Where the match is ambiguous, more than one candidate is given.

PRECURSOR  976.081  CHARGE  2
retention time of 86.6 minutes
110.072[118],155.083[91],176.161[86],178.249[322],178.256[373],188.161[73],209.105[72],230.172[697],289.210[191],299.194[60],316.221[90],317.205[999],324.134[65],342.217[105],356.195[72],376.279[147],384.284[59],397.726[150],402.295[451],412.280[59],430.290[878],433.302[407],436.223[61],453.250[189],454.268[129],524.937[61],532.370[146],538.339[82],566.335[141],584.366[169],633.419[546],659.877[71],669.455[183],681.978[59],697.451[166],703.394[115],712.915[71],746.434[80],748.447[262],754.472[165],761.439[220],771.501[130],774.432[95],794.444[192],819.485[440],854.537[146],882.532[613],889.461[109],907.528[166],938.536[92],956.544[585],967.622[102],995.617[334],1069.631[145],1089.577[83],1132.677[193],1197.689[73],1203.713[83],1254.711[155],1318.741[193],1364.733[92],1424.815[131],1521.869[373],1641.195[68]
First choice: [TMT6plex]-SLPGLGQIHADTVGK[TMT6plex] (0.99)
Calculated monoisotopic mass: 1950.1304 Da; Bond coverage: 14 of 14; Observed mass: 1950.147 Da; Specificity: one end was not made by the enzyme; Residues whose order the peaks leave open: none
Fragment assignments:
110.072[118] imm. H,155.083[91] PG internal,176.161[86] unknown,178.249[322] unknown,178.256[373] unknown,188.161[73] unknown,209.105[72] HA internal,230.172[697] intact tag,289.210[191] a1,299.194[60] unknown,316.221[90] unknown,317.205[999] b1,324.134[65] HAD internal,342.217[105] unknown,356.195[72] GLGQ internal,376.279[147] y1,384.284[59] unknown,397.726[150] unknown,402.295[451] a2,412.280[59] b2-18,430.290[878] b2,433.302[407] y2,436.223[61] unknown,453.250[189] PGLGQ internal,454.268[129] unknown,524.937[61] unknown,532.370[146] y3,538.339[82] unknown,566.335[141] PGLGQI internal,584.366[169] b4,633.419[546] y4,659.877[71] b11^2,669.455[183] a5,681.978[59] unknown,697.451[166] b5,703.394[115] unknown,712.915[71] y12^2,746.434[80] unknown,748.447[262] y5,754.472[165] b6,761.439[220] y13^2,771.501[130] unknown,774.432[95] unknown,794.444[192] unknown,819.485[440] y6,854.537[146] a7,882.532[613] b7,889.461[109] unknown,907.528[166] unknown,938.536[92] y7-18,956.544[585] y7,967.622[102] a8,995.617[334] b8,1069.631[145] y8,1089.577[83] unknown,1132.677[193] b9,1197.689[73] y9,1203.713[83] b10,1254.711[155] y10,1318.741[193] b11,1364.733[92] unknown,1424.815[131] y12,1521.869[373] y13,1641.195[68] unknown

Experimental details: Material from Desulfitobacterium hafniense DCB-2 was analysed. The sample: strain: DCB-2; material: cells; extract: OFF-Gel peptide fraction; fraction: 09. Protein cleavage by trypsin. Note that the data were acquired on Orbitrap Fusion Lumos with HCD fragmentation.